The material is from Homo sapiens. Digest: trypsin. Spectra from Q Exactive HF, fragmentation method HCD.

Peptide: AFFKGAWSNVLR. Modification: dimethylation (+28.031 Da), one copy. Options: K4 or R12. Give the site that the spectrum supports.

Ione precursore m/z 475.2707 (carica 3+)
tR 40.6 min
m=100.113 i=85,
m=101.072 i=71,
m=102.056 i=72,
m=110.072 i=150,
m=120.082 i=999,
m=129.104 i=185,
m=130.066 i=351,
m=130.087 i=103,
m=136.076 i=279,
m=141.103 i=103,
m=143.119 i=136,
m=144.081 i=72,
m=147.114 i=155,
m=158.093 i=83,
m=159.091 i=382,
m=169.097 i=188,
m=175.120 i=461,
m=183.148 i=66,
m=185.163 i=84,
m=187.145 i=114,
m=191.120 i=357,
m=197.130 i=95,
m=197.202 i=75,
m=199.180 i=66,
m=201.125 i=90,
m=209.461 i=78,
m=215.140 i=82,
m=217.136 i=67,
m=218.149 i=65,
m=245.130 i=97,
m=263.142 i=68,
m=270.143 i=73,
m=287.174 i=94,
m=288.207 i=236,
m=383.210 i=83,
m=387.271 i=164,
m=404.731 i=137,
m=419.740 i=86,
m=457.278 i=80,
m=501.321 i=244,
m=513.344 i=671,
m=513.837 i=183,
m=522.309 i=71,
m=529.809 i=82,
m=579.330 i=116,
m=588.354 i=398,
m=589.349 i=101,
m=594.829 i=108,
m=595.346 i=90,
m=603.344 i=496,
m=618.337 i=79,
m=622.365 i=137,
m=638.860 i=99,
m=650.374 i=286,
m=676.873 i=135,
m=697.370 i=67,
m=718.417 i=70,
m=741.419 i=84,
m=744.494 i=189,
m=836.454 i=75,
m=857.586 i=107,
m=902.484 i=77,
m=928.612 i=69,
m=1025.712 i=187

The modified residue is K4: AFFK[Dimethyl]GAWSNVLR. The fragment evidence, y(1) at 175.120, y(5) at 588.354 and b(6) at 650.374, agrees with K4 but not with R12.

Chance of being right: 0.90
Peak labels: imm(F) (120.08), y(1)-NH3 (158.09), imm(W) (159.09), y(1) (175.12), a(2) (191.12), y(2) (288.21), y(3) (387.27), y(4) (501.32), b(4) (522.31), y(9)++ (529.81), b(5) (579.33), y(5) (588.35), y(10)-NH3++ (594.83), y(10)++ (603.34), b(6) (650.37), y(11)++ (676.87), b(7) (836.45), y(8) (902.48)